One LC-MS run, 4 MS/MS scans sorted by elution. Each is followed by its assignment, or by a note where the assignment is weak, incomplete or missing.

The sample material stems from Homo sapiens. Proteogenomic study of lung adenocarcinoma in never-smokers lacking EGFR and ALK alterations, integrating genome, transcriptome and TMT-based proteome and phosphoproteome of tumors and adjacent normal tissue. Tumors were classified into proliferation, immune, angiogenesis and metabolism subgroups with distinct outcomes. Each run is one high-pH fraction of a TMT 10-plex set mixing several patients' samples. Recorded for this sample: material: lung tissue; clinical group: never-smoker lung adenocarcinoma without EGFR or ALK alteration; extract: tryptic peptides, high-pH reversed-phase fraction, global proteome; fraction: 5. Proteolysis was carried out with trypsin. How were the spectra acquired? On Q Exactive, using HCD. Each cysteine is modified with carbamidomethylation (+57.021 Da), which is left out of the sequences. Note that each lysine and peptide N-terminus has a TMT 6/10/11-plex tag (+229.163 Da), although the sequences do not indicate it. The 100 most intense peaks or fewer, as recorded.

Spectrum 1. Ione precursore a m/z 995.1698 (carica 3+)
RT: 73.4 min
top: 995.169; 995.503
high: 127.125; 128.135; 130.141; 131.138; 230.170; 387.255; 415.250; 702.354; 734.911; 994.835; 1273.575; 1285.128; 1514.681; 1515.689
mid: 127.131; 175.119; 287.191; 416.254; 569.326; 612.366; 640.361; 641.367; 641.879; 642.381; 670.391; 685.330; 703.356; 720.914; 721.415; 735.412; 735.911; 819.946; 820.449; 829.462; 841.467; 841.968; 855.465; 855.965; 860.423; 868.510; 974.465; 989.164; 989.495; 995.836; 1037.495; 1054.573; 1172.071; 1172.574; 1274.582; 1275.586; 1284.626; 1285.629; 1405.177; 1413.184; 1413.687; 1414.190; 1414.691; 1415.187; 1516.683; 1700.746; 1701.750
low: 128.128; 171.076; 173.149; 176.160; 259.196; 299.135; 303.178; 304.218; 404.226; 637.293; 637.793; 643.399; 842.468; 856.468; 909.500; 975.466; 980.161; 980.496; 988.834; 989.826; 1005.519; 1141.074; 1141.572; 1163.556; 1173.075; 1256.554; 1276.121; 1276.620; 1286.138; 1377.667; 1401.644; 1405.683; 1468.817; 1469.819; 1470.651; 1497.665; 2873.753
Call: not identified

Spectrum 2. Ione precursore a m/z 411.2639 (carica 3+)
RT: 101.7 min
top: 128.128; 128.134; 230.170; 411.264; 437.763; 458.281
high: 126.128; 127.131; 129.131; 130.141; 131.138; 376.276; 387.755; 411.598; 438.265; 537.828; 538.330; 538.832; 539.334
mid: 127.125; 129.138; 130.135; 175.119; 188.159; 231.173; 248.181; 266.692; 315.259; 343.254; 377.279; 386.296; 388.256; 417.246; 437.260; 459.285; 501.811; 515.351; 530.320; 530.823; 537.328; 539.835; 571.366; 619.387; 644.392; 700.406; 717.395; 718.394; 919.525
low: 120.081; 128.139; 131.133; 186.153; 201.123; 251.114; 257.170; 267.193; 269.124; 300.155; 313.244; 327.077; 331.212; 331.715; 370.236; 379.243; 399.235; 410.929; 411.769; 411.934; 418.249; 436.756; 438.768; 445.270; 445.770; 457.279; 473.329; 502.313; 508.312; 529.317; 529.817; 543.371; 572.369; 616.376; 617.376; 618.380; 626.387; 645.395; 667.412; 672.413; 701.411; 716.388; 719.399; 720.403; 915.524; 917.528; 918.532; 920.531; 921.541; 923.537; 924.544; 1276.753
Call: no confident match

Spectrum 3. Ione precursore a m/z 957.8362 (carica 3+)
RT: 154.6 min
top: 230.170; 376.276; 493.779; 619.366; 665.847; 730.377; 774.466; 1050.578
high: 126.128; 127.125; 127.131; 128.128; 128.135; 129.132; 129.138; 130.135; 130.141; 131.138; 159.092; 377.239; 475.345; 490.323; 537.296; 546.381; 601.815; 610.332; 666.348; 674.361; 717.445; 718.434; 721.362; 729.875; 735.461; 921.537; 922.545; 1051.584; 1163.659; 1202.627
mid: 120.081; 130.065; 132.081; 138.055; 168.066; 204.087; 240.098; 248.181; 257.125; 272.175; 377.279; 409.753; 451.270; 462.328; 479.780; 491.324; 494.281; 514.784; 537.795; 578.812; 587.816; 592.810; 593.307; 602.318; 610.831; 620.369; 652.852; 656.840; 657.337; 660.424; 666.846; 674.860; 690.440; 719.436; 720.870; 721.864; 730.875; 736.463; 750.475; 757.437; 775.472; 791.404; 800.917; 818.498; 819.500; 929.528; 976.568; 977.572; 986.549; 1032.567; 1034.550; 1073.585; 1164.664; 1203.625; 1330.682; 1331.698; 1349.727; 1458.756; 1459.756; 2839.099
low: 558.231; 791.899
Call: FIEVM[+15.9949]QGSEQQWIEFGGNAVK
Assignment confidence: fairly high, 90%
Labelled peaks:
376.276  y1
475.345  y2
546.381  y3
660.424  y4
717.445  y5
774.466  y6
921.537  y7
1050.578  y8
1163.659  y9
377.239  b1
490.323  b2
619.366  b3
718.434  b4
757.437  y6-NH3
1032.567  y8-H2O
929.528  b6-CH4SO
986.549  b7-CH4SO
1073.585  b8-CH4SO
1202.627  b9-CH4SO
1330.682  b10-CH4SO
462.328  a2
690.440  a4
257.125  internal QQ
120.081  immonium F
159.092  immonium W
230.170  intact tag
126.128  reporter
127.125  reporter
127.131  reporter
128.128  reporter
128.135  reporter
129.132  reporter
129.138  reporter
130.135  reporter
130.141  reporter
131.138  reporter
377.279  y1 M+1
491.324  b2 M+1
620.369  b3 M+1
719.436  b4 M+1
775.472  y6 M+1
922.545  y7 M+1
1051.584  y8 M+1
1164.664  y9 M+1
1203.625  b9-CH4SO M+1

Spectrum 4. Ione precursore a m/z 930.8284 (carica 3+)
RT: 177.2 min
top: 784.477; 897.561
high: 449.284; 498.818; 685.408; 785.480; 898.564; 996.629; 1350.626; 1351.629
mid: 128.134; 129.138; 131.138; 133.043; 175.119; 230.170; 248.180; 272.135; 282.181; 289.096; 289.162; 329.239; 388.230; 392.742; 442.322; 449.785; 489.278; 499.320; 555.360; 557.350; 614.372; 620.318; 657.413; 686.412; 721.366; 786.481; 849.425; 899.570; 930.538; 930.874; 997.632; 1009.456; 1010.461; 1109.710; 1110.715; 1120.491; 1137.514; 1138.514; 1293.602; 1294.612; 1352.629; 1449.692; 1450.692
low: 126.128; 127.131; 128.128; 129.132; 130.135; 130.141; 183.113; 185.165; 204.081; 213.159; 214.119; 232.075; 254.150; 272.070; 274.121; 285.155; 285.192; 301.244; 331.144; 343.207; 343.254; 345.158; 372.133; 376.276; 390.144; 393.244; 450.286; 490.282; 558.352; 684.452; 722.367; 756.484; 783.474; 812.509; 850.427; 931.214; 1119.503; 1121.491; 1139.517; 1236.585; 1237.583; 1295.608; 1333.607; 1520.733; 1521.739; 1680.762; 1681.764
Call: none found